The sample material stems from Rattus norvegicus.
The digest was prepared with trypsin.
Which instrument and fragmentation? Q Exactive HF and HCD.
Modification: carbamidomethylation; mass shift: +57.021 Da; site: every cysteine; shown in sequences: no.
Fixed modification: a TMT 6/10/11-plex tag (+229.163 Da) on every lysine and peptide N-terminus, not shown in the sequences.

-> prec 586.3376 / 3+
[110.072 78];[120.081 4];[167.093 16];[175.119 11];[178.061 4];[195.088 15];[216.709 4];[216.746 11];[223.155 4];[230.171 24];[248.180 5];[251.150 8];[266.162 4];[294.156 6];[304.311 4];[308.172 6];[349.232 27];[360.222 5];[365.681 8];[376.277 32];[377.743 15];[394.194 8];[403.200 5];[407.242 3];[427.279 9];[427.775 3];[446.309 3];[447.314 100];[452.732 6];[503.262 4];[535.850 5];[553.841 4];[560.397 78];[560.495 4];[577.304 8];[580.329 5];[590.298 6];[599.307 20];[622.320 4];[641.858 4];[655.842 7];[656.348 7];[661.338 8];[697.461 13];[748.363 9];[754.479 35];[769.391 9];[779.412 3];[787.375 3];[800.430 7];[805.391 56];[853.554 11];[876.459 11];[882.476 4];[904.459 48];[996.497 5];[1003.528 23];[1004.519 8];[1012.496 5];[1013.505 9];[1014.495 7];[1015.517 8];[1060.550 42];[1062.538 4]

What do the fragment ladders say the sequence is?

The neutral mass of the precursor (m/z 586.3376, 3+) is 1755.991 Da.

y-ion series, C-terminus onward, starting at 19.018 (water plus a proton):
y1 376.277: +357.259 = K(+229.16)
y2 447.314: +71.037 = A
y3 560.397: +113.083 = L/I
y4 697.461: +137.064 = H
y5 754.479: +57.018 = G
y6 853.554: +99.075 = V
Gap between the last y ion and the whole peptide (MH+): 903.44 = an unresolved gap

The b series goes from the N-terminus, and its starting value is a proton (1.007):
b? 503.262: +502.255 = a gap, perhaps S + W, after taking off the terminal +229.16
b? 590.298: +87.036 = S
b? 661.338: +71.040 = A
b? 748.363: +87.025 = S
b? 805.391: +57.028 = G
b? 904.459: +99.068 = V
b? 1003.528: +99.069 = V
b? 1060.550: +57.022 = G

Sequence with mass gaps: (502.255 Da)SASGVVGHLAK. Read L as L or I.

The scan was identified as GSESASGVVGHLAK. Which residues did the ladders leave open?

The gap of 502.255 is (+229.16)-GSE, calculated 502.259.
The peptide's calculated mass is 1755.988 Da.

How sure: 99%
Annotation: 447.314 y2+; 110.072 Imm-H; 560.397 y3+; 805.391 b7+; 904.459 b8+; 1060.550 b10+; 754.479 y5+; 376.277 y1+; 349.232 y4++; 230.171 intact tag; 1003.528 b9+; 599.307 b11++; 167.093 GH-CO internal; 195.088 GH internal; 377.743 y5++; 697.461 y4+; 876.459 a8+; 853.554 y6+; 748.363 b6+; 427.279 y6++; 661.338 b5+; 251.150 HL internal; 308.172 GHL internal; 590.298 b4+; 294.156 VGH internal; 580.329 prec-H2O+++; 223.155 HL-CO internal; 503.262 b3+; 787.375 b7-H2O+; 407.242 VGHL internal